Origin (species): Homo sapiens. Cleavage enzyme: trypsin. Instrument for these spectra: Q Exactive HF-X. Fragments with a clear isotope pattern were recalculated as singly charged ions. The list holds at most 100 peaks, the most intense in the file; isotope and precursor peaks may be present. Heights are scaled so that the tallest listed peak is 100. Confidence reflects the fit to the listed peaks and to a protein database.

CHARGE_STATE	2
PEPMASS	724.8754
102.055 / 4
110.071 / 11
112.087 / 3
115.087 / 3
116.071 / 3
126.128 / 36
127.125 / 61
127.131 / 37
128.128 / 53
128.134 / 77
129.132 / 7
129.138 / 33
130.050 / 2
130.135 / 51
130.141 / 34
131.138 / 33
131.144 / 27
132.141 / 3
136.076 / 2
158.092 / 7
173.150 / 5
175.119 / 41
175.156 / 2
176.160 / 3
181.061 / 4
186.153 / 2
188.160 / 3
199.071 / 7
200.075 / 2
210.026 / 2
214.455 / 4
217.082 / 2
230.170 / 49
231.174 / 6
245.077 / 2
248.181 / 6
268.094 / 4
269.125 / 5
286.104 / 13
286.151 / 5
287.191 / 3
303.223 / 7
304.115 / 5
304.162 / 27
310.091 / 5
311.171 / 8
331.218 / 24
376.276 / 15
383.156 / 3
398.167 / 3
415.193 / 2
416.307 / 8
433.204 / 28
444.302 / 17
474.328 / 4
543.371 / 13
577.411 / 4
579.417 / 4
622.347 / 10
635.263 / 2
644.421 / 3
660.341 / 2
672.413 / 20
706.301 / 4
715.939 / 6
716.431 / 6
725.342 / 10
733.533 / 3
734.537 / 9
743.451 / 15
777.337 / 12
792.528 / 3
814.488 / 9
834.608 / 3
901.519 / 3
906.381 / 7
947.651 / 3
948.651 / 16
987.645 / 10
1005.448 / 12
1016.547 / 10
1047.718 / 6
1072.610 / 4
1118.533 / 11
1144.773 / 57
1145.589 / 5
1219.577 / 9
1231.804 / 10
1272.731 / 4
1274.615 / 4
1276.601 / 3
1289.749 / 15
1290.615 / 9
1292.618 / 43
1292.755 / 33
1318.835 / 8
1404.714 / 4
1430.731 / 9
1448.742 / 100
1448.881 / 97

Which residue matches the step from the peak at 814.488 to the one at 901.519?
Gap: 87.031 | Match: serine (S) | Residue mass: 87.032

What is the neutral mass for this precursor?
1447.736 Da, calculated as (m/z − 1.00728) × 2.

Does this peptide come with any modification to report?
Yes. Modification list: a TMT 6/10/11-plex tag on the N-terminus.

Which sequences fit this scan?
1) [TMT6plex]-TIVEAASDEER (near certain, 99%)

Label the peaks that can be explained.
1448.742: p; 128.134: reporter ion; 127.125: reporter ion; 128.128: reporter ion; 130.135: reporter ion; 230.170: cleaved tag; 175.119: y1; 127.131: reporter ion; 126.128: reporter ion; 130.141: reporter ion; 129.138: reporter ion; 131.138: reporter ion; 433.204: y3; 131.144: reporter ion; 304.162: y2; 331.218: b1; 672.413: b4; 444.302: b2; 743.451: b5; 543.371: b3; 1005.448: y9; 777.337: y7; 1118.533: y10; 1016.547: b8; 814.488: b6; 416.307: a2; 129.132: reporter ion; 906.381: y8; 303.223: a1; 158.092: y1-NH3; 231.174: cleaved tag isotope; 286.151: y2-H2O; 1145.589: b9; 102.055: Imm-E; 706.301: y6; 112.087: Imm-R-NH3; 132.141: reporter ion isotope; 901.519: b7; 644.421: a4; 635.263: y5; 415.193: y3-H2O

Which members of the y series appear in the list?
y1, y2, y3, y5, y6, y7, y8, y9 and y10.

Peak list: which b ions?
b1, b2, b3, b4, b5, b6, b7, b8 and b9.